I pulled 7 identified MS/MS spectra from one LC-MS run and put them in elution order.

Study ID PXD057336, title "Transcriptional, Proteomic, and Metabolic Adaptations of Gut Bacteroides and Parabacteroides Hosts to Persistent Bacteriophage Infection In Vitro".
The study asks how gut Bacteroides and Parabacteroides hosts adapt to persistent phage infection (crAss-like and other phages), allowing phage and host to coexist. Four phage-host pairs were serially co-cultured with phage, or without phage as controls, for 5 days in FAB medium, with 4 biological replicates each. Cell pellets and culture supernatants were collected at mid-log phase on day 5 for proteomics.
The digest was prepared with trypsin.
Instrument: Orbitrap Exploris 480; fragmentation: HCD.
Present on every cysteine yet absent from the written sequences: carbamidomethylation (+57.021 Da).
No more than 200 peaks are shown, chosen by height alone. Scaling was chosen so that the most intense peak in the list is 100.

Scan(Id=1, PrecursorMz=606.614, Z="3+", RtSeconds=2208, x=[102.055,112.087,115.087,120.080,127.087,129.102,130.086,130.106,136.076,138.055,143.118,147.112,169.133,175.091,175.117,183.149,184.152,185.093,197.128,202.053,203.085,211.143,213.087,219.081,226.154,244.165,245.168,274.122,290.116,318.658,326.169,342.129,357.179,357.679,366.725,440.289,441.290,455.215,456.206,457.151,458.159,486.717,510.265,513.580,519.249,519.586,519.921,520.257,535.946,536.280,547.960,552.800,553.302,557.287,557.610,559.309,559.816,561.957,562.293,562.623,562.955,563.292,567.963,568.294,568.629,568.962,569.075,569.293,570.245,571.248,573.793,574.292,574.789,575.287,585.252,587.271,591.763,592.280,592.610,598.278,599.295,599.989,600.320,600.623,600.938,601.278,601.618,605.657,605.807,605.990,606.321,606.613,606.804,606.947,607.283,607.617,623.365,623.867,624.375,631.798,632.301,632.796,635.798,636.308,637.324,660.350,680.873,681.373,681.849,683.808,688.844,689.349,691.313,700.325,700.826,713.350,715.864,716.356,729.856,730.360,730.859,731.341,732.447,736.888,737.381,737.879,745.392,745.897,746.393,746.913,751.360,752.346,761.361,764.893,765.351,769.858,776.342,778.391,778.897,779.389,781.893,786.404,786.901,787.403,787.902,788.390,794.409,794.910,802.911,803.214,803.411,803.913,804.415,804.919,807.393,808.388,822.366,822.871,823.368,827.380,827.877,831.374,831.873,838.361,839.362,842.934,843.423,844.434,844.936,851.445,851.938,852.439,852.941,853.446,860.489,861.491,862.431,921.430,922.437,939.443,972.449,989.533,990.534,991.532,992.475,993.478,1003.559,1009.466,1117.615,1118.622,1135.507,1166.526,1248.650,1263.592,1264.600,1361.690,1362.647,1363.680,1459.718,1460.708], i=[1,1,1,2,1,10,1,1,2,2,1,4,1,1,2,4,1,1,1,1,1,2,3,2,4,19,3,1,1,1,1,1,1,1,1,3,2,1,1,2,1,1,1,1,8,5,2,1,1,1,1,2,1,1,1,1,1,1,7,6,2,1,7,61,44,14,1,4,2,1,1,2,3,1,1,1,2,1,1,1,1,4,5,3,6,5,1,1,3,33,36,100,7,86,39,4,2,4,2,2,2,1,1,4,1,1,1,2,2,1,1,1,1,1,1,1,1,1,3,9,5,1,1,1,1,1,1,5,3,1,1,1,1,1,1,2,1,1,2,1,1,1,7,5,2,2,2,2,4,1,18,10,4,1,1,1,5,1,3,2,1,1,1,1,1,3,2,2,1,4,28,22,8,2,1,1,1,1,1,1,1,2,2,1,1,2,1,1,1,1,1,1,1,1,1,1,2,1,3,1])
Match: FDRENNYSRPSYNR (probable)
Modified residues: none
Formula: C77H112N26O26
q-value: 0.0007
Marked peaks: y1 = 175.117, y5 = 636.308, y5^2 = 318.658, y10^2 = 635.798, y11^2 = 700.325, y12^3 = 519.249, b6 = 776.342, b9^2 = 591.763, b11^2 = 683.808, b12^2 = 765.351, b13^2 = 822.366, y7-NH3 = 862.431, y11-H2O^2 = 691.313, y12-NH3^2 = 769.858, y13-NH3^2 = 827.380, p-H2O^3 = 600.623, p-NH3^3 = 600.938, p^3 = 606.613, imm. E = 102.055, imm. R-NH3 = 112.087, imm. F = 120.080, imm. Y = 136.076, y12^3+i = 519.586, y12^3+2i = 519.921, y12^3+3i = 520.257, p^3+i = 606.947, p^3+2i = 607.283, p^3+3i = 607.617, y11^2+i = 700.826, b13^2+i = 822.871, b13^2+2i = 823.368, y13-NH3^2+i = 827.877
Likely also present: LPDEDKKEEYKPVPK (3+), giving y1 = 147.112, b2 = 211.143, y2 = 244.165, b3 = 326.169, y4 = 440.289, b4 = 455.215, b5 = 570.245, y7 = 860.489, y8 = 989.533

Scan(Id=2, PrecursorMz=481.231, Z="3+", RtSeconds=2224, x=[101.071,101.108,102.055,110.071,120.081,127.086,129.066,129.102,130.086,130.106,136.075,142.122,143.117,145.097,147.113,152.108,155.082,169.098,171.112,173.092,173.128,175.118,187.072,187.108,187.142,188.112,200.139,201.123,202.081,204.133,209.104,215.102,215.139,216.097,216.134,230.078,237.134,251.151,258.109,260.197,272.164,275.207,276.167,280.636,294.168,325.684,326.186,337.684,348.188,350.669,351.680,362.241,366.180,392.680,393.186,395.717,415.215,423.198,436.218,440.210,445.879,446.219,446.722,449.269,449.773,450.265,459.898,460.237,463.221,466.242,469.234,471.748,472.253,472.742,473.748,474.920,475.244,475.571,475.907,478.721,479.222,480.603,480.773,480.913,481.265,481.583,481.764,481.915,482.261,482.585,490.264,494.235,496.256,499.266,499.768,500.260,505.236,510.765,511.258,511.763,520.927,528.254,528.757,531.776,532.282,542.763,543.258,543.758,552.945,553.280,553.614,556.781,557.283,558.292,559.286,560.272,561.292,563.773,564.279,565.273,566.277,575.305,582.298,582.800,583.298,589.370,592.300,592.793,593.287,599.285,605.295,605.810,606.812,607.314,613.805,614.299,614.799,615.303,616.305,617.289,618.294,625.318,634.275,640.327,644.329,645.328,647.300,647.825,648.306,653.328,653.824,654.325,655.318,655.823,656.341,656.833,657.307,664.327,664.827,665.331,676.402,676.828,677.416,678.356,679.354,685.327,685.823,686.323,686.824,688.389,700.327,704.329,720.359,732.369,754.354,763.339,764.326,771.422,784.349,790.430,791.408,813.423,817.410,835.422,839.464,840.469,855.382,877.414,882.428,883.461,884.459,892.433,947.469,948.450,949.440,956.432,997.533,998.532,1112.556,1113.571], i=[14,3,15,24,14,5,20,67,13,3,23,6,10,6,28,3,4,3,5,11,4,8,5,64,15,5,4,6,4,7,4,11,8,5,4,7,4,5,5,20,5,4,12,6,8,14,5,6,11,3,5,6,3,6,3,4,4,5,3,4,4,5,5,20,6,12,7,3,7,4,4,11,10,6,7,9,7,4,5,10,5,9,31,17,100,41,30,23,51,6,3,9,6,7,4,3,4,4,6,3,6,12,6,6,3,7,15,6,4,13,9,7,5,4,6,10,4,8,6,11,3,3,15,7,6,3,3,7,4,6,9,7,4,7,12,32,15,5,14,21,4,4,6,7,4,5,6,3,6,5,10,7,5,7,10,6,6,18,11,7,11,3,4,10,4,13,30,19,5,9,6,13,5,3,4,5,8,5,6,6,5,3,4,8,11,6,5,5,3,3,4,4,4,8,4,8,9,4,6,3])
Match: DVTAVTAHM[Oxidation]NNPR (probable)
Modified residues: oxidation on M9
Formula: C58H96N20O21S
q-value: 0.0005
Marked peaks: y1 = 175.118, y4 = 500.260, y6 = 784.349, y6^2 = 392.680, y7 = 855.382, y8 = 956.432, y8^2 = 478.721, y9^2 = 528.254, y10^2 = 563.773, y11^2 = 614.299, b2 = 215.102, y8-CH4SO = 892.433, y8-CH4SO^2 = 446.722, y9-CH4SO^2 = 496.256, y10-CH4SO^2 = 531.776, y11-CH4SO^2 = 582.298, y11-H2O^2 = 605.295, y12-NH3^2 = 655.318, b7-H2O = 640.327, a2 = 187.108, p-CH4SO^3 = 459.898, imm. H = 110.071, a2+i = 188.112, y8^2+i = 479.222, y9^2+i = 528.757, y10-CH4SO^2+i = 532.282, y10^2+i = 564.279, y11-CH4SO^2+i = 582.800, y11-CH4SO^2+2i = 583.298, y11^2+i = 614.799, y11^2+2i = 615.303, y12-NH3^2+i = 655.823

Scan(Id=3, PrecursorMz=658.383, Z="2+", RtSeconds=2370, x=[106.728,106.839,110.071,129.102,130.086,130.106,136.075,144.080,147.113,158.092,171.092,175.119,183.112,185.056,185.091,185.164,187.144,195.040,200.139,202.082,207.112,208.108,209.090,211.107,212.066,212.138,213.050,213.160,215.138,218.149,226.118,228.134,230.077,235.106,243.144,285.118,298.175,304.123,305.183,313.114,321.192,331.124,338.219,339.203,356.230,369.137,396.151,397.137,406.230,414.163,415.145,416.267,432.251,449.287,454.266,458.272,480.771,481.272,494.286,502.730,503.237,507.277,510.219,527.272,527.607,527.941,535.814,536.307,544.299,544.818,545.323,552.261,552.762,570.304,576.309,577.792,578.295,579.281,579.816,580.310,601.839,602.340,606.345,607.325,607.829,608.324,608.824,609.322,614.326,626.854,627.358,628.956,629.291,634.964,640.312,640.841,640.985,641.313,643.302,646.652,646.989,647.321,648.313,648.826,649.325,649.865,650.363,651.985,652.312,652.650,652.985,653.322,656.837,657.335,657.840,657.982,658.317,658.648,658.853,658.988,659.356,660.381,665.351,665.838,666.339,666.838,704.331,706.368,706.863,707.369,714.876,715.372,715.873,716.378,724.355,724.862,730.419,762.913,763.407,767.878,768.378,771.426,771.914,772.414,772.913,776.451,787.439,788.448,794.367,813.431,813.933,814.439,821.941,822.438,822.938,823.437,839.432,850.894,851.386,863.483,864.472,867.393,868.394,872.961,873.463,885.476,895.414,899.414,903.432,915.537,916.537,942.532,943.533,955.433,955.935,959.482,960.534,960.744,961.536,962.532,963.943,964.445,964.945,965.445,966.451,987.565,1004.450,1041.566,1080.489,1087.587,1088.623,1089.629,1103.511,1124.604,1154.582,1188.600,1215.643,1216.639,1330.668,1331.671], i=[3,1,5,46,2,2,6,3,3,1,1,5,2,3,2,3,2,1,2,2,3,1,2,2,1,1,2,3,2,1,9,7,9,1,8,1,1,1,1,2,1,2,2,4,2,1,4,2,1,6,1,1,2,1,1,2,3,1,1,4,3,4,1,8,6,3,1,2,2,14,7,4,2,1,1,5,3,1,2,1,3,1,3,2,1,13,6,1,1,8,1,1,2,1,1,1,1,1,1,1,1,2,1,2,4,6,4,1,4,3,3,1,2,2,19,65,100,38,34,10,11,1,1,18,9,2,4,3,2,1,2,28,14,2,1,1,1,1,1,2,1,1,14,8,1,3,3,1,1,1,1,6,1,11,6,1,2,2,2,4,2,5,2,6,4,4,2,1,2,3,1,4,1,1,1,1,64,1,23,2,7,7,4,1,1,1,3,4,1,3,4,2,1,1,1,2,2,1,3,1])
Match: LNKPSGIVTTSAK (secure)
Modified residues: none
Formula: C57H102N16O19
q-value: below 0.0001
Marked peaks: y1 = 147.113, y2 = 218.149, y3 = 305.183, y4 = 406.230, y5 = 507.277, y6 = 606.345, y8 = 776.451, y9 = 863.483, y10 = 960.534, y10^2 = 480.771, y11 = 1088.623, y11^2 = 544.818, y12^2 = 601.839, b2 = 228.134, b3 = 356.230, y1-H2O = 129.102, y1-NH3 = 130.086, y10-H2O = 942.532, y11-H2O^2 = 535.814, y11-NH3^2 = 536.307, b2-NH3 = 211.107, b3-H2O = 338.219, b3-NH3 = 339.203, b6-NH3 = 580.310, a2 = 200.139, p-NH3^2 = 649.865, int. PSGIV = 454.266, y1-H2O+i = 130.106, y10^2+i = 481.272, y11^2+i = 545.323, y12^2+i = 602.340, p-NH3^2+i = 650.363, y10-H2O+i = 943.533, y10+i = 961.536, y10+2i = 962.532, y11+i = 1089.629
Likely also present: KM[Oxidation]GVAPTISGPSR (2+), giving y1 = 175.119, y8 = 814.439, y9 = 885.476, y11 = 1041.566, y12 = 1188.600

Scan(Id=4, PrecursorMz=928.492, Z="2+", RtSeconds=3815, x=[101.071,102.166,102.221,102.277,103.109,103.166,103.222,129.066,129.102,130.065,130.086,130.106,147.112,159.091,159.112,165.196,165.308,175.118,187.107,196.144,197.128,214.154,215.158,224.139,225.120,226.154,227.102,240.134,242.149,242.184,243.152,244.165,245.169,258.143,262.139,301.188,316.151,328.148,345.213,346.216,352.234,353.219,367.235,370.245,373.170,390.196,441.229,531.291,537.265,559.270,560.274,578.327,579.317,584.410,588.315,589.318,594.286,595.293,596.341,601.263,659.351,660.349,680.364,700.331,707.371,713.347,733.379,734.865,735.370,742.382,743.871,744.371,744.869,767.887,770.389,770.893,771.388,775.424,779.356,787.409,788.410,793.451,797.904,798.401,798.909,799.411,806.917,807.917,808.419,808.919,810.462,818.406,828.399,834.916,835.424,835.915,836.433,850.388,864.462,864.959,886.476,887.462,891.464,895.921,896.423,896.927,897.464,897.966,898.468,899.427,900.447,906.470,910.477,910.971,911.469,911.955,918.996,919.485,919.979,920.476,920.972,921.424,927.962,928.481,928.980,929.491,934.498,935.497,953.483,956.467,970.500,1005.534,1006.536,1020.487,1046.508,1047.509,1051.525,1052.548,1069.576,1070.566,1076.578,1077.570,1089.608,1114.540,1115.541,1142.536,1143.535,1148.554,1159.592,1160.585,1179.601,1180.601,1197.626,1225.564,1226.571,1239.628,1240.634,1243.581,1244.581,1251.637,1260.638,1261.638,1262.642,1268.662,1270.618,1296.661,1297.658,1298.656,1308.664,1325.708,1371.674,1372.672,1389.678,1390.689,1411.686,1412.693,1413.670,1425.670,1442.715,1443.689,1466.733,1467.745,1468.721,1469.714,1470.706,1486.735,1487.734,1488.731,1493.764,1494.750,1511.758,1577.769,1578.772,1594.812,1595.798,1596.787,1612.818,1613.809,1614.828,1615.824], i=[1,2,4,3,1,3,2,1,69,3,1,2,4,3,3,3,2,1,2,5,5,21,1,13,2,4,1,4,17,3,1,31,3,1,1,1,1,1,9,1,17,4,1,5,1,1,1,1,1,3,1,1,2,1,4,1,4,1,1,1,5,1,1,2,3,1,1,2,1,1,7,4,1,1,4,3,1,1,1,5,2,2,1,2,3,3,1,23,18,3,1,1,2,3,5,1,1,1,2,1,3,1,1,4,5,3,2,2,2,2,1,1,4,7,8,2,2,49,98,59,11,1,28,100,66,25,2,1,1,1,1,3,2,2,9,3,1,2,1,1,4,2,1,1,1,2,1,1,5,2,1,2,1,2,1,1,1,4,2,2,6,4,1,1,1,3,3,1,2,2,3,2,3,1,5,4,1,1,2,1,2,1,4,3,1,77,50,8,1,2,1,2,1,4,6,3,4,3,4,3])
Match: QLKPETLCVQAGWTPK (secure)
Modified residues: only the fixed ones
Formula: C83H134N22O24S
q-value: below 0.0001
Taxon: Bacteroides intestinalis
Marked peaks: y1 = 147.112, y2 = 244.165, y3 = 345.213, y4 = 531.291, y5 = 588.315, y6 = 659.351, y7 = 787.409, y8 = 886.476, y9 = 1046.508, y10 = 1159.592, y11 = 1260.638, y12 = 1389.678, y13 = 1486.735, y13^2 = 743.871, y14 = 1614.828, y14^2 = 807.917, y15^2 = 864.462, b2 = 242.149, b3 = 370.245, b5 = 596.341, b8 = 970.500, b9 = 1069.576, b10 = 1197.626, b11 = 1268.662, b13 = 1511.758, b14 = 1612.818, b14^2 = 806.917, y1-H2O = 129.102, y1-NH3 = 130.086, y2-H2O = 226.154, y7-NH3 = 770.389, y12-H2O = 1371.674, y13-H2O = 1468.721, y13-H2O^2 = 734.865, y14-H2O^2 = 798.909, b2-H2O = 224.139, b3-H2O = 352.234, b3-NH3 = 353.219, b5-H2O = 578.327, b5-NH3 = 579.317, b6-NH3 = 680.364, b7-NH3 = 793.451, b8-NH3 = 953.483, b9-NH3 = 1052.548, b10-NH3 = 1180.601, b11-NH3 = 1251.637, b12-NH3 = 1308.664, b13-H2O = 1493.764, b13-NH3 = 1494.750, b14-H2O = 1594.812, b14-NH3 = 1595.798, b14-H2O^2 = 797.904, b14-NH3^2 = 798.401, a1 = 101.071, a2 = 214.154, p-H2O^2 = 919.485, p-NH3^2 = 919.979, int. AG = 129.066, int. PE = 227.102, int. LK = 242.184, int. PET = 328.148, int. PETLC = 601.263, int. PETLCV = 700.331, imm. W = 159.091, y1-H2O+i = 130.106, a2+i = 215.158, b2+i = 243.152, y2+i = 245.169, y3+i = 346.216, y5+i = 589.318, y6+i = 660.349, y13-H2O^2+i = 735.370, y13^2+i = 744.371, y13^2+2i = 744.869, y7-NH3+i = 771.388, y7+i = 788.410, y14-H2O^2+i = 799.411, y14^2+i = 808.419, y14^2+2i = 808.919, y15^2+i = 864.959, p-NH3^2+i = 920.476, p-NH3^2+2i = 920.972, y9+i = 1047.509, y12-H2O+i = 1372.672, y12+i = 1390.689, y13-H2O+i = 1469.714, y13-H2O+2i = 1470.706, y13+i = 1487.734, y13+2i = 1488.731, b14+i = 1613.809, y14+i = 1615.824
Likely also present: SVEKDGYAAVQLGFQDK (2+), giving b2 = 187.107, y2 = 262.139, b3 = 316.151, y3 = 390.196, y4 = 537.265, b5 = 559.270, y5 = 594.286, y6 = 707.371, b7 = 779.356, b8 = 850.388, b9 = 921.424, y8 = 934.498, y9 = 1005.534, y10 = 1076.578, b11 = 1148.554, y11 = 1239.628, b12 = 1261.638, y12 = 1296.661, y13 = 1411.686

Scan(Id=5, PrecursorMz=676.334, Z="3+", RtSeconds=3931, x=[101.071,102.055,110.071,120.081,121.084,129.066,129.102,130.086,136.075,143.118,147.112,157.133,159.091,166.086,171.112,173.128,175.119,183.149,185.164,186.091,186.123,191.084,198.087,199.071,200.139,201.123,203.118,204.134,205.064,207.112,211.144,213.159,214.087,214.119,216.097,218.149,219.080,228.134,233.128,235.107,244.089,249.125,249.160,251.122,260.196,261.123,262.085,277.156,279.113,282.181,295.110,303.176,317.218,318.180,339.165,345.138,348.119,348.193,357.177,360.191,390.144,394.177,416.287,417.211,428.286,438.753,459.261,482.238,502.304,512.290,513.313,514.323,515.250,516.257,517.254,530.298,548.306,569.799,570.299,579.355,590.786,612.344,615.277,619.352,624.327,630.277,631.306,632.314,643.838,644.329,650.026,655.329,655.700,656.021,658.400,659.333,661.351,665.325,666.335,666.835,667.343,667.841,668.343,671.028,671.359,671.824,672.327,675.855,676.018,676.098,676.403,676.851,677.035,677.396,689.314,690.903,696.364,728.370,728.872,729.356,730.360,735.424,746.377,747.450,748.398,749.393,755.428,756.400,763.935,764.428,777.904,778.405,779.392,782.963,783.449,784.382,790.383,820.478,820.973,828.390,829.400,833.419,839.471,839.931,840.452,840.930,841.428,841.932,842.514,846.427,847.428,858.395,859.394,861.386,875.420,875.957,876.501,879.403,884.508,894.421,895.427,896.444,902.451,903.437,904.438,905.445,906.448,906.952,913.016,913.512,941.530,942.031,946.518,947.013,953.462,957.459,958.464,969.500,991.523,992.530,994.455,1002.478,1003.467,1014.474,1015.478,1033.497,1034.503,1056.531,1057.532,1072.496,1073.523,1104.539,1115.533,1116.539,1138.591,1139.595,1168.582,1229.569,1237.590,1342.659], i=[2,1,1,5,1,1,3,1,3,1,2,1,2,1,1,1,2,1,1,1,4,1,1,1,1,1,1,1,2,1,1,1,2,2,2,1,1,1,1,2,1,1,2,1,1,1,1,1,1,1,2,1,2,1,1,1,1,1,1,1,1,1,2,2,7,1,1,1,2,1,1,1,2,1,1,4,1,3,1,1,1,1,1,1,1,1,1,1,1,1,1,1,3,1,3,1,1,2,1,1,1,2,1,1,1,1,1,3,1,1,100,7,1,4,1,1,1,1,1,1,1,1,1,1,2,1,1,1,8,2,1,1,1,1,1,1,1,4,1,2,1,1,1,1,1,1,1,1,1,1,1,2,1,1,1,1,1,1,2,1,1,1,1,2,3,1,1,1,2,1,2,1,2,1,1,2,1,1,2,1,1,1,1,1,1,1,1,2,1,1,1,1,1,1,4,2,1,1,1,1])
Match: TNEQVILNTWYGGEM[Oxidation]KK (probable)
Modified residues: oxidation on M15
Formula: C89H139N23O29S
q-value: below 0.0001
Taxon: Bacteroides intestinalis
Marked peaks: y1 = 147.112, y6 = 665.325, y7 = 828.390, y8 = 1014.474, y9 = 1115.533, y10 = 1229.569, y10^2 = 615.277, y11 = 1342.659, y11^2 = 671.824, y12^2 = 728.370, y13^2 = 777.904, b2 = 216.097, b3 = 345.138, y1-H2O = 129.102, y1-NH3 = 130.086, y12-CH4SO^2 = 696.364, y14-NH3^2 = 833.419, b2-H2O = 198.087, b2-NH3 = 199.071, b6-H2O = 667.343, imm. Q = 101.071, imm. E = 102.055, imm. Y = 136.075, imm. W = 159.091, b6-H2O+i = 668.343, y11^2+i = 672.327, y12^2+i = 728.872, y13^2+i = 778.405, y7+i = 829.400, y8+i = 1015.478

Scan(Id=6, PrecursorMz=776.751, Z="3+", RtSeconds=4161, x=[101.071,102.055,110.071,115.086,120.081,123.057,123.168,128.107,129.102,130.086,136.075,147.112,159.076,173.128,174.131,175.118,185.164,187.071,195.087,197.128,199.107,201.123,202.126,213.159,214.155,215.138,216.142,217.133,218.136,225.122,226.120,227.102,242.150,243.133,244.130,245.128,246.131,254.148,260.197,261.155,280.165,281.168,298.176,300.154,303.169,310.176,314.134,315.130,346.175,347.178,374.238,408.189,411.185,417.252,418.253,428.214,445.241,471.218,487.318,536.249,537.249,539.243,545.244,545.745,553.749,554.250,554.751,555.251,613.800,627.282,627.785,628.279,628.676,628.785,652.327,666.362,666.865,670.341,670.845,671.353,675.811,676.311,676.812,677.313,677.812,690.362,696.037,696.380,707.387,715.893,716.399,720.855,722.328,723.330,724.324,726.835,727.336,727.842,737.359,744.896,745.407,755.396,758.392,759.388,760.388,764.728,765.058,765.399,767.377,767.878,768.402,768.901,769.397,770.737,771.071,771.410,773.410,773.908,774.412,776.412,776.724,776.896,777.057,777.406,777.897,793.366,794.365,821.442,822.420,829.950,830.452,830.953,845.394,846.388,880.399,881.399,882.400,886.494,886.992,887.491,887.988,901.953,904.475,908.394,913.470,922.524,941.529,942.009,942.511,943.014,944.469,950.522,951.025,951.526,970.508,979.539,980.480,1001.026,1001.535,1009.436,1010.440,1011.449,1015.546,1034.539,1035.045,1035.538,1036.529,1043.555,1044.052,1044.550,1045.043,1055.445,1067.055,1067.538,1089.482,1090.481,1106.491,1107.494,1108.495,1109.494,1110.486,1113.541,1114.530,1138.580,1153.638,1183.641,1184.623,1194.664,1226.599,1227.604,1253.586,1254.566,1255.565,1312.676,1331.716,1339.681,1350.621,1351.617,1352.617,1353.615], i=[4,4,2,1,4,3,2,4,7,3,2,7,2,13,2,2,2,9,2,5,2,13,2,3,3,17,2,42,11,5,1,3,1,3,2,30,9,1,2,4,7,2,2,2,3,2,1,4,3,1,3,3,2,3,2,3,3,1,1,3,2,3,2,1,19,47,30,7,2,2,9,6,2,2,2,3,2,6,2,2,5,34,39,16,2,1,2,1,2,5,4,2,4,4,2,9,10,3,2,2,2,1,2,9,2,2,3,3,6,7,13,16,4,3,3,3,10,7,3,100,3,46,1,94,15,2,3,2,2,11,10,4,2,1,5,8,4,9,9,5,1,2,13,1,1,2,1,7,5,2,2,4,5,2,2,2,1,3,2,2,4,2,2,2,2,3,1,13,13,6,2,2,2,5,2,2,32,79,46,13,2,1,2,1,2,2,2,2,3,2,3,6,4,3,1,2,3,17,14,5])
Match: ELGEQLIDVHSQHQNLLLNK (secure)
Modified residues: none
Formula: C101H166N30O33
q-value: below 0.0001
Marked peaks: y1 = 147.112, y2 = 261.155, y3 = 374.238, y4 = 487.318, y10 = 1194.664, y11 = 1331.716, y11^2 = 666.362, y12^2 = 715.893, y13^2 = 773.410, y14^2 = 829.950, y15^2 = 886.494, y16^2 = 950.522, y18^2 = 1043.555, y18^3 = 696.037, b2 = 243.133, b3 = 300.154, b6 = 670.341, b18^2 = 1034.539, y1-H2O = 129.102, y1-NH3 = 130.086, y2-NH3 = 244.130, y12-NH3^2 = 707.387, y14-NH3^2 = 821.442, y16-NH3^2 = 942.009, b2-H2O = 225.122, b4-H2O = 411.185, b5-H2O = 539.243, b6-H2O = 652.327, a1 = 102.055, a2 = 215.138, p-H2O^3 = 770.737, imm. Q = 101.071, imm. H = 110.071, a2+i = 216.142, y11^2+i = 666.865, y12^2+i = 716.399, p-H2O^3+i = 771.071, p-H2O^3+2i = 771.410, y13^2+i = 773.908, y13^2+2i = 774.412, y14^2+i = 830.452, y14^2+2i = 830.953, y15^2+i = 886.992, y15^2+2i = 887.491, y15^2+3i = 887.988, y16-NH3^2+i = 942.511, y16-NH3^2+2i = 943.014, y16^2+i = 951.025, y16^2+2i = 951.526, b18^2+i = 1035.045, b18^2+2i = 1035.538, y18^2+i = 1044.052, y18^2+2i = 1044.550, y18^2+3i = 1045.043
Likely also present: VTPFPESAWQCTK (2+), giving b2 = 201.123, b3 = 298.176, y3 = 408.189, b4 = 445.241, y4 = 536.249, y5 = 722.328, y6 = 793.366, y7 = 880.399, y8 = 1009.436, y9 = 1106.491, y11 = 1350.621

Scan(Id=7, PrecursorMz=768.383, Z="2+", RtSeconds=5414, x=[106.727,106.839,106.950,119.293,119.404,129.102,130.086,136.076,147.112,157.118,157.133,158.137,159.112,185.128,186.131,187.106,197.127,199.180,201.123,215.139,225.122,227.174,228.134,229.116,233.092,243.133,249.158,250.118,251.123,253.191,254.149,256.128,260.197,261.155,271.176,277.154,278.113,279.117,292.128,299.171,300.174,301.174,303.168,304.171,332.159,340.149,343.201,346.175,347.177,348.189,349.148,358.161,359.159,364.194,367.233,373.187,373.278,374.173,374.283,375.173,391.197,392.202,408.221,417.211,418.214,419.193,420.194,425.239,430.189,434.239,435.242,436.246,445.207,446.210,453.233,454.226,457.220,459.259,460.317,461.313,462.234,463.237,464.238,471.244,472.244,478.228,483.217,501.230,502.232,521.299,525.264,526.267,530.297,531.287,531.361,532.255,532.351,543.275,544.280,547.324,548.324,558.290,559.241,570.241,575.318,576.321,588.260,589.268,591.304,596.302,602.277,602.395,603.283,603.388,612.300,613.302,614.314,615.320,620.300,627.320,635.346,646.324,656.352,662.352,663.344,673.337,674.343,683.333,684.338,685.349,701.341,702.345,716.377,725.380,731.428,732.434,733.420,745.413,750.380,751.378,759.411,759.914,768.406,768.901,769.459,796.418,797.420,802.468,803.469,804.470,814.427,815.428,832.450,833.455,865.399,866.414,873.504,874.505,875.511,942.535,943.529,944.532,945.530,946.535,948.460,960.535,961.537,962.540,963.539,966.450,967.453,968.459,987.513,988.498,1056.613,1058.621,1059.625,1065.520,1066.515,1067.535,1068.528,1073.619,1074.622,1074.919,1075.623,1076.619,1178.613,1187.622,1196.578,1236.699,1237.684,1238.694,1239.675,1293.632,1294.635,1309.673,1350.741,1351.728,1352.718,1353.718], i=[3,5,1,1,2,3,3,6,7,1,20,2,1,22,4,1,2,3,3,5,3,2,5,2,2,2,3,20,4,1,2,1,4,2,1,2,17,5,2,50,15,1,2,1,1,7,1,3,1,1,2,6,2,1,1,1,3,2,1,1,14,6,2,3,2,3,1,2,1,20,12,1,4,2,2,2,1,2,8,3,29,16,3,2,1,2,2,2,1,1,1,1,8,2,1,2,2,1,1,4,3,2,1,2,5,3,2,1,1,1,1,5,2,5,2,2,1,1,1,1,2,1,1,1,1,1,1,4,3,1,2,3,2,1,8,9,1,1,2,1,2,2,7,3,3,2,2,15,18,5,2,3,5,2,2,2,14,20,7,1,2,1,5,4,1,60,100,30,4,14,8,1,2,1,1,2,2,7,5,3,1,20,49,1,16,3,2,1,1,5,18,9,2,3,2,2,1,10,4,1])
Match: ELDLVTDDNLFNK (probable)
Modified residues: none
Formula: C67H106N16O25
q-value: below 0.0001
Marked peaks: y1 = 147.112, y2 = 261.155, y3 = 408.221, y4 = 521.299, y5 = 635.346, y6 = 750.380, y7 = 865.399, y8 = 966.450, y9 = 1065.520, y10 = 1178.613, y11 = 1293.632, b2 = 243.133, b3 = 358.161, b4 = 471.244, y1-H2O = 129.102, y1-NH3 = 130.086, y3-NH3 = 391.197, b2-H2O = 225.122, b3-H2O = 340.149, b4-H2O = 453.233, a2 = 215.139, y3-NH3+i = 392.202, b4+i = 472.244, y6+i = 751.378, y8+i = 967.453, y8+2i = 968.459, y9+i = 1066.515, y11+i = 1294.635
Likely also present: ALNYISAAEAASLIK (2+), giving b2 = 185.128, y2 = 260.197, b3 = 299.171, y3 = 373.278, b4 = 462.234, b5 = 575.318, b6 = 662.352, y7 = 731.428, y8 = 802.468, y9 = 873.504, y10 = 960.535, y11 = 1073.619